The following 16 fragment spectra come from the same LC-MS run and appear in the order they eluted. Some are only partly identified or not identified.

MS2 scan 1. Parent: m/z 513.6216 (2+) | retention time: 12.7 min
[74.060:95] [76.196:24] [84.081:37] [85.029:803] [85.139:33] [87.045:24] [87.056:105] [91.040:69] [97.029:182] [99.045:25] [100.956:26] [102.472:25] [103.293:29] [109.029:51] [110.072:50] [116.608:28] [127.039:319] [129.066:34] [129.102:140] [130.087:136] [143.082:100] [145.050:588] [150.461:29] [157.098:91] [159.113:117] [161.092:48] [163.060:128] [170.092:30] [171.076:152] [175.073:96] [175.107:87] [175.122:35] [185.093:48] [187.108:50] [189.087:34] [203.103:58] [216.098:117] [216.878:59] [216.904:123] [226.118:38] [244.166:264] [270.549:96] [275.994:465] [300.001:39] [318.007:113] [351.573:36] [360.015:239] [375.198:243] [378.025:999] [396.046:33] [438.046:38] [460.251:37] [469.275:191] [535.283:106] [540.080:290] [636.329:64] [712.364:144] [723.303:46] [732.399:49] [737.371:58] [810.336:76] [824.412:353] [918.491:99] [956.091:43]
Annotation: none
Rank 1: no reliable match

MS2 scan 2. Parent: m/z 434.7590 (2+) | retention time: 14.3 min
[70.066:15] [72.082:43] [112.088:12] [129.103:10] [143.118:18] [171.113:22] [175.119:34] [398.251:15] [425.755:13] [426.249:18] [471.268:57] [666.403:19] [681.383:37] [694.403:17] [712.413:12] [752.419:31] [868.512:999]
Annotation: none
Rank 1: unassigned

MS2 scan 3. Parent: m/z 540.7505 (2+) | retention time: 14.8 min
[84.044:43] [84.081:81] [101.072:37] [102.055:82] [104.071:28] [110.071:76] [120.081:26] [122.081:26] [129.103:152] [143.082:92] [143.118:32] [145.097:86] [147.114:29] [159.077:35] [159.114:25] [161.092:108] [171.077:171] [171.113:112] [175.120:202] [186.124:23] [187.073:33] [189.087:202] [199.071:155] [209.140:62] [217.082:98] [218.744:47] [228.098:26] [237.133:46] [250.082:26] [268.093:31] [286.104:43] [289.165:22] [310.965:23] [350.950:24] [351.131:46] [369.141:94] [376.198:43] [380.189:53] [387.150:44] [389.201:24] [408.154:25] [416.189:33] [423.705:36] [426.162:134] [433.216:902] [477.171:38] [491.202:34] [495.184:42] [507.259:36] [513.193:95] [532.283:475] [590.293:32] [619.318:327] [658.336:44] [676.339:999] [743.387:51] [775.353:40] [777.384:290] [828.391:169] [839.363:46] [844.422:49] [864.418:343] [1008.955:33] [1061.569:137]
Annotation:
| m/z | ion |
|---|---|
| 84.044 | imm. E-H2O |
| 102.055 | a1 |
| 159.077 | int TG |
| 175.120 | y1 |
| 189.087 | a2 |
| 199.071 | b2-H2O |
| 217.082 | b2 |
| 286.104 | b3-H2O |
| 289.165 | y2 |
| 376.198 | y3 |
| 380.189 | y8-H2O++ |
| 387.150 | b4-H2O |
| 389.201 | y8++ |
| 416.189 | y4-NH3 |
| 423.705 | y9-H2O++ |
| 433.216 | y4 |
| 532.283 | y5 |
| 619.318 | y6 |
| 658.336 | y7-H2O |
| 676.339 | y7 |
| 777.384 | y8 |
| 864.418 | y9 |
Rank 1: ESSTGSVGSNR, probability 99%
Matched intensity: 64%; Species: Homo sapiens

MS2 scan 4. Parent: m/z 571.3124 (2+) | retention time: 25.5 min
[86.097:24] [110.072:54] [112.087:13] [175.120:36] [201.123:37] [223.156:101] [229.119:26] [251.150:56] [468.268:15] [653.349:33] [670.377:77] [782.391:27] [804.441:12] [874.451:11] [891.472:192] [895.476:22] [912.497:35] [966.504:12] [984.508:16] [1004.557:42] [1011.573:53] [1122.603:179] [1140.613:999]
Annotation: none
Rank 1: unidentified

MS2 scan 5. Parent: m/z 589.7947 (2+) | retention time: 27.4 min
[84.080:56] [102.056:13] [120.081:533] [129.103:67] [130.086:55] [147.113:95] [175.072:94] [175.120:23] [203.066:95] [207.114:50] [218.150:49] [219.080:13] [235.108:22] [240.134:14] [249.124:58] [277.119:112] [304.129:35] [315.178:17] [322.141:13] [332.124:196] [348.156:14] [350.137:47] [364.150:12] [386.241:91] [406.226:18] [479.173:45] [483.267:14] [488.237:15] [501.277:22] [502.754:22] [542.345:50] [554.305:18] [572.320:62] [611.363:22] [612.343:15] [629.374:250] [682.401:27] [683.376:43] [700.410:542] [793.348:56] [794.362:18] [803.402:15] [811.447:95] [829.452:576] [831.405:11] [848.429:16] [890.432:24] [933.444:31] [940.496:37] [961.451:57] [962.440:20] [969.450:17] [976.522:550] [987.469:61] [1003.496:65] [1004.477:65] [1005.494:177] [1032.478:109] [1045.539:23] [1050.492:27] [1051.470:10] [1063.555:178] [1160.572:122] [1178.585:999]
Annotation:
| m/z | ion |
|---|---|
| 84.080 | imm. K-NH3 |
| 102.056 | imm. E |
| 120.081 | imm. F |
| 129.103 | y1-H2O |
| 130.086 | y1-NH3 |
| 147.113 | y1 |
| 175.072 | a2 |
| 203.066 | b2 |
| 207.114 | int SF-CO |
| 218.150 | y2 |
| 235.108 | int SF |
| 240.134 | int PAA |
| 249.124 | int FE-CO |
| 277.119 | int FE |
| 315.178 | int ASR |
| 322.141 | a3 |
| 332.124 | b3-H2O |
| 348.156 | int FEA |
| 350.137 | b3 |
| 364.150 | int SFE |
| 386.241 | y4 |
| 406.226 | y8-H2O++ |
| 479.173 | b4 |
| 542.345 | y5 |
| 611.363 | y6-H2O |
| 612.343 | y6-NH3 |
| 629.374 | y6 |
| 682.401 | y7-H2O |
| 700.410 | y7 |
| 793.348 | b7 |
| 811.447 | y8-H2O |
| 829.452 | y8 |
| 976.522 | y9 |
| 1004.477 | a10 |
| 1032.478 | b10 |
| 1045.539 | y10-H2O |
| 1063.555 | y10 |
| 1178.585 | p |
Rank 1: DSFEASRPAAK, probability 99%
Matched intensity: 84%; Species: Homo sapiens

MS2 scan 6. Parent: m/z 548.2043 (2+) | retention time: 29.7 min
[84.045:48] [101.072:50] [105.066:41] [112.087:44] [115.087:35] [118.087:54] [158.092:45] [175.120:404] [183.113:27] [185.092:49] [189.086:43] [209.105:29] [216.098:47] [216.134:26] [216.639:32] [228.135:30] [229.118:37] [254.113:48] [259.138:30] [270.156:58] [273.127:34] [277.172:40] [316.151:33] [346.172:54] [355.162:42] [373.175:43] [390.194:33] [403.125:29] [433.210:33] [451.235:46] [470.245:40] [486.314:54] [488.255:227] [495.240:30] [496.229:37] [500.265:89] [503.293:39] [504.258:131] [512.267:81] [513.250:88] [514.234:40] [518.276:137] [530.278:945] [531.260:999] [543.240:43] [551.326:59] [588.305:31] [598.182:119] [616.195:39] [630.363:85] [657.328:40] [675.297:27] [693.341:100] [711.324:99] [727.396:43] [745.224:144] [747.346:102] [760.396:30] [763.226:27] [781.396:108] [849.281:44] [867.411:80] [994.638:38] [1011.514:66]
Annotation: none
Rank 1: no confident match

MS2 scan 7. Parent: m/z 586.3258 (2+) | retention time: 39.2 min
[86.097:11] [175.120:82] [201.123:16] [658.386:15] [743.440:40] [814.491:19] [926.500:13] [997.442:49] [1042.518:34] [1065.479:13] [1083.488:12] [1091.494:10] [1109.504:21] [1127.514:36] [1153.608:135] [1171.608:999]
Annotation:
| m/z | ion |
|---|---|
| 86.097 | imm. L/I |
| 175.120 | y1 |
| 201.123 | a2 |
| 658.386 | y5 |
| 814.491 | y6 |
| 926.500 | y7-NH3 |
Rank 1: EVERLIQER, probability 90%
Matched intensity: 10%

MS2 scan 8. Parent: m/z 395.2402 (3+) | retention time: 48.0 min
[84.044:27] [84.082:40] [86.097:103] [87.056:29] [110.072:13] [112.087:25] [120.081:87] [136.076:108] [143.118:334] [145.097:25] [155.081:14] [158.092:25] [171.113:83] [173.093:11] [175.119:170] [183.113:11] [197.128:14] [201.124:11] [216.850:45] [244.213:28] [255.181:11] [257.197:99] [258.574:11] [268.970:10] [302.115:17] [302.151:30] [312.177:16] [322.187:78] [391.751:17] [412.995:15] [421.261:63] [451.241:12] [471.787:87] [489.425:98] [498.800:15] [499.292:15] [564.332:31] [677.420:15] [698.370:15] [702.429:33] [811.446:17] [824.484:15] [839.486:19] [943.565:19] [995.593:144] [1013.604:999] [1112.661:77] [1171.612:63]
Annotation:
| m/z | ion |
|---|---|
| 86.097 | imm. L/I |
| 110.072 | imm. H |
| 112.087 | imm. R-NH3 |
| 120.081 | imm. F |
| 143.118 | a2 |
| 145.097 | int AT-CO |
| 155.081 | int AT-H2O |
| 158.092 | y1-NH3 |
| 171.113 | b2 |
| 173.093 | int AT |
| 175.119 | y1 |
| 312.177 | y2 |
| 421.261 | y6++ |
| 471.787 | y7++ |
| 564.332 | y4-NH3 |
| 677.420 | y5-NH3 |
| 824.484 | y6-NH3 |
| 995.593 | y8-H2O |
| 1013.604 | y8 |
| 1112.661 | y9 |
Rank 1: AVATFLIRHR, probability 95%
Matched intensity: 72%; Species: Homo sapiens

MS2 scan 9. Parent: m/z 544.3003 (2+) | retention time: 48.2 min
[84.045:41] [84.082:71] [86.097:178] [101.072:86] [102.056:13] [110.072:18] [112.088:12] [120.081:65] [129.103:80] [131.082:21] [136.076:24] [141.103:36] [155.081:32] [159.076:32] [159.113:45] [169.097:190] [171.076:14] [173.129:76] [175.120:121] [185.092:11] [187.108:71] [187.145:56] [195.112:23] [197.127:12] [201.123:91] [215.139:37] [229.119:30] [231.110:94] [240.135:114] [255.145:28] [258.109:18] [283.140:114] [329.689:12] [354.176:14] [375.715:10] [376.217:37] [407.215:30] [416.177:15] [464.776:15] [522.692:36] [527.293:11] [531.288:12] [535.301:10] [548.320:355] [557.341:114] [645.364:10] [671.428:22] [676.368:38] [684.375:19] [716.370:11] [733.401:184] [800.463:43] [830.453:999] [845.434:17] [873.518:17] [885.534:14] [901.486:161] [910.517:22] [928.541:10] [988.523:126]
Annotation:
| m/z | ion |
|---|---|
| 84.045 | imm. Q-NH3 |
| 86.097 | imm. L/I |
| 101.072 | imm. Q |
| 112.088 | imm. R-NH3 |
| 131.082 | int SA-CO |
| 136.076 | imm. Y |
| 155.081 | int PG |
| 159.076 | int SA |
| 159.113 | a2 |
| 169.097 | b2-H2O |
| 175.120 | y1 |
| 187.108 | b2 |
| 240.135 | b3-H2O |
| 283.140 | int PGQ |
| 354.176 | int APGQ |
| 407.215 | y7-NH3++ |
| 531.288 | y4-NH3 |
| 548.320 | y4 |
| 716.370 | y6-NH3 |
| 733.401 | y6 |
| 830.453 | y7 |
| 901.486 | y8 |
| 988.523 | y9 |
Rank 1: VSAPGQPYLR, probability 99%
Matched intensity: 70%; Species: Homo sapiens

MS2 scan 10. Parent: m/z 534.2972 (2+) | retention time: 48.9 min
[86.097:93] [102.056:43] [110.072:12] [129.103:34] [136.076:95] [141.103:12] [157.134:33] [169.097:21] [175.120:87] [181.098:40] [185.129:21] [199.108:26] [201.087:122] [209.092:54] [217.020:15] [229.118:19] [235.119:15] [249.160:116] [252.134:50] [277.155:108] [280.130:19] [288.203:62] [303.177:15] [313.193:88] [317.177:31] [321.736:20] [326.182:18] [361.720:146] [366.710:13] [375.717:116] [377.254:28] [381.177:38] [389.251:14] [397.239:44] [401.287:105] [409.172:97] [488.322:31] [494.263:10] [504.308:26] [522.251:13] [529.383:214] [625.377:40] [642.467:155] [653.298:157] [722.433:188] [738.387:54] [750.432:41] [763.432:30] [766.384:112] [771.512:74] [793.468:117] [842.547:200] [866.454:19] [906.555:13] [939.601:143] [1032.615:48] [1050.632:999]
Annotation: none
Rank 1: unassigned
Part of the spectrum fits: EPAEIKIIR/2 at m/z 534.83, with y1 175.120, y2 288.203, y3 401.287, y4 529.383, y5 642.467, y6 771.512, y7 842.547, y8 939.601

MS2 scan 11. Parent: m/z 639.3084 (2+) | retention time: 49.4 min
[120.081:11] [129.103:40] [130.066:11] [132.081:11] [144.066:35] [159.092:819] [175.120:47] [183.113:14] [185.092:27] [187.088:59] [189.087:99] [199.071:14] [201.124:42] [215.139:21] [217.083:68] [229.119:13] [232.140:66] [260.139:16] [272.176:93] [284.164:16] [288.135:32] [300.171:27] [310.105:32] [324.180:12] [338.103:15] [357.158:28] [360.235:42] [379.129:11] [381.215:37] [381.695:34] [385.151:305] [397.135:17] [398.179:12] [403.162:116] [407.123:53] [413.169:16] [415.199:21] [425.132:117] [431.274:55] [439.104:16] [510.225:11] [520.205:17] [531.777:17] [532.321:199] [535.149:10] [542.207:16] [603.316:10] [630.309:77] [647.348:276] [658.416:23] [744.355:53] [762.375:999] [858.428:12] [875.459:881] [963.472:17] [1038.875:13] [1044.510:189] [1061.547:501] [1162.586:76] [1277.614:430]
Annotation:
| m/z | ion |
|---|---|
| 159.092 | imm. W |
| 175.120 | y1 |
| 189.087 | a2 |
| 199.071 | b2-H2O |
| 201.124 | int LD-CO |
| 217.083 | b2 |
| 229.119 | int LD |
| 232.140 | y2 |
| 260.139 | int TW-CO |
| 272.176 | int WL-CO |
| 288.135 | int TW |
| 300.171 | int WL |
| 324.180 | y6++ |
| 360.235 | y3 |
| 381.695 | y7++ |
| 385.151 | b3-H2O |
| 403.162 | b3 |
| 415.199 | int WLD |
| 431.274 | y4 |
| 532.321 | y5 |
| 630.309 | p-H2O++ |
| 647.348 | y6 |
| 762.375 | y7 |
| 858.428 | y8-NH3 |
| 875.459 | y8 |
| 1044.510 | y9-NH3 |
| 1061.547 | y9 |
| 1162.586 | y10 |
| 1277.614 | p |
Rank 1: DTWLDDTAKGR, probability 99%
Matched intensity: 88%; Species: Homo sapiens

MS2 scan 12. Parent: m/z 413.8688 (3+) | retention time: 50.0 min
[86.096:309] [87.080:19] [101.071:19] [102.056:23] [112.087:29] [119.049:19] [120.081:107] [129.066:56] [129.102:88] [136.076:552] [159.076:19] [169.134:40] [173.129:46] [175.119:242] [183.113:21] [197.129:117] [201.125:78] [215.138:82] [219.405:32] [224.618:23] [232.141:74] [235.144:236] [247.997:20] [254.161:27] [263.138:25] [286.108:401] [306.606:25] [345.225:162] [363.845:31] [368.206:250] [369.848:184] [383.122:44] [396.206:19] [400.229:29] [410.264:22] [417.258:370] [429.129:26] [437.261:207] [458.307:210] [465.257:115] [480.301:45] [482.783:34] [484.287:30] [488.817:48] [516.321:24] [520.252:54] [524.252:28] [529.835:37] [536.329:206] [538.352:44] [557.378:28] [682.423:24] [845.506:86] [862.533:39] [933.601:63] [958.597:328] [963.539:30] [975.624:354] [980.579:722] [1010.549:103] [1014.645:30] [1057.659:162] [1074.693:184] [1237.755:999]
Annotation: none
Rank 1: not identified

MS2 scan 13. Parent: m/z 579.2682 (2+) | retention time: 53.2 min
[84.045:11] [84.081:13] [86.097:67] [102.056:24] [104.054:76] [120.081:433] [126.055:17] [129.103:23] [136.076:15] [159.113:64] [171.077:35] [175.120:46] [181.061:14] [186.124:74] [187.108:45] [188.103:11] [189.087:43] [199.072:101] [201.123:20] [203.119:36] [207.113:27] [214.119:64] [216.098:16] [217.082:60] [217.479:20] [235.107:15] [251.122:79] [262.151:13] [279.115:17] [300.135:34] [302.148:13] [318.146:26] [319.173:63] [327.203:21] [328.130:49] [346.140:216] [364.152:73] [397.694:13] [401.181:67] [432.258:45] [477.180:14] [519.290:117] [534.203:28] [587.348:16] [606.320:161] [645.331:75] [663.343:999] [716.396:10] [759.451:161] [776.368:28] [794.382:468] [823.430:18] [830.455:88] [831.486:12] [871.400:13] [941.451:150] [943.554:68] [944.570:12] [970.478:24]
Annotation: none
Rank 1: no peptide assigned

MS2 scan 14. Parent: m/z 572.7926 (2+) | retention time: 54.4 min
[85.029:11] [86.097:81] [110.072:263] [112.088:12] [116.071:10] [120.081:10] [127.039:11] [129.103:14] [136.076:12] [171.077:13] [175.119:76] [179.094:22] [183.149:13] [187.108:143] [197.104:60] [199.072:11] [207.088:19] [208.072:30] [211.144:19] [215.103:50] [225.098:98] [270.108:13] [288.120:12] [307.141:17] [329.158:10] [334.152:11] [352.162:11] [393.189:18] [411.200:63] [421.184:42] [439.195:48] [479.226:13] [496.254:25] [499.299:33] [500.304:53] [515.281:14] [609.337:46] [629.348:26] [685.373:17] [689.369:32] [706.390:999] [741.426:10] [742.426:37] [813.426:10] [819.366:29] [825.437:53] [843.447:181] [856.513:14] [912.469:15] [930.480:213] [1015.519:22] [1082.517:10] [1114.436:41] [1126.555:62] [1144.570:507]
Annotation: none
Rank 1: unidentified

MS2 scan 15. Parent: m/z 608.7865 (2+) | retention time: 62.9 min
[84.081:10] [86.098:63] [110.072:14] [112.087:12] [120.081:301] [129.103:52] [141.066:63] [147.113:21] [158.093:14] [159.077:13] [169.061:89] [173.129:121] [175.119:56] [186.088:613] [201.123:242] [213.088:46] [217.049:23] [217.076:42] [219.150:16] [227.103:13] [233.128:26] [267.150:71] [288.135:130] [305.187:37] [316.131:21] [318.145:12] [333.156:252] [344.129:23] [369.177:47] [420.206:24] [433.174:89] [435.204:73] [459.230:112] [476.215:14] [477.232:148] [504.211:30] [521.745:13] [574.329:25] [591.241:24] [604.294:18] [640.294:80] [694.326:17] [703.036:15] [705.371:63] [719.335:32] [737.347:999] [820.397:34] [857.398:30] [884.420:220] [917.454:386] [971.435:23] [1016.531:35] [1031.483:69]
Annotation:
| m/z | ion |
|---|---|
| 84.081 | imm. K-NH3 |
| 120.081 | imm. F |
| 129.103 | y1-H2O |
| 141.066 | int AS-H2O |
| 147.113 | y1 |
| 158.093 | a2 |
| 159.077 | int AS |
| 169.061 | b2-NH3 |
| 186.088 | b2 |
| 305.187 | y3 |
| 316.131 | b3-NH3 |
| 318.145 | int PYG |
| 333.156 | b3 |
| 369.177 | y7++ |
| 420.206 | y4 |
| 433.174 | int PYGD |
| 477.232 | y5 |
| 504.211 | int PYGDA |
| 591.241 | int PYGDAS |
| 640.294 | y6 |
| 719.335 | y7-H2O |
| 737.347 | y7 |
| 884.420 | y8 |
| 1031.483 | y9 |
Rank 1: ANFFPYGDASK, probability 99%
Matched intensity: 65%
Probable second peptide in the scan: TVVPDMLSAQR/2 at m/z 608.82, with y1 175.119, b2 201.123, y5 574.329, y6 705.371, y7 820.397, y8 917.454

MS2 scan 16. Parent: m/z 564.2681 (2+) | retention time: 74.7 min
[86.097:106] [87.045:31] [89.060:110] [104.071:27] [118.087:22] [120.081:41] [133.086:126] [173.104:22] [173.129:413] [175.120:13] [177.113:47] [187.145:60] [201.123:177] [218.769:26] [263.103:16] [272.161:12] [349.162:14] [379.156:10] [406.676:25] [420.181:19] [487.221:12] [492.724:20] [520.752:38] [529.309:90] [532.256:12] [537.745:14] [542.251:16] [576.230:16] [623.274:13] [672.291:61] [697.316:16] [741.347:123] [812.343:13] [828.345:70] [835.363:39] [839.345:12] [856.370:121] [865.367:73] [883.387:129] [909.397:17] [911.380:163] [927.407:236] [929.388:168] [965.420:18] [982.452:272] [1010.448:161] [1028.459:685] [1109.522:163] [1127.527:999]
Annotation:
| m/z | ion |
|---|---|
| 173.129 | a2 |
| 175.120 | y1 |
| 201.123 | b2 |
| 272.161 | b3 |
| 420.181 | y7-NH3++ |
| 839.345 | b8-NH3 |
| 856.370 | b8 |
| 909.397 | y8-H2O |
| 927.407 | y8 |
| 1010.448 | y9-H2O |
| 1028.459 | y9 |
| 1127.527 | p |
Rank 1: VTAQDHGM(+15.99)PR, probability 50%

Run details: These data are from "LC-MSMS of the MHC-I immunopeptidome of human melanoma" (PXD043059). The analysed material came from Homo sapiens. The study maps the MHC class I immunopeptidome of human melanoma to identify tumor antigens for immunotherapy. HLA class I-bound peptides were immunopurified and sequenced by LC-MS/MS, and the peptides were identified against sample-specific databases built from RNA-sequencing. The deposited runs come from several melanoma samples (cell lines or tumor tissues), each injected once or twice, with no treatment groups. Sample conditions: extract: MHC class I immunoprecipitated peptides. Measurement was carried out with no protease digestion. What were the spectra measured on? orbitrap.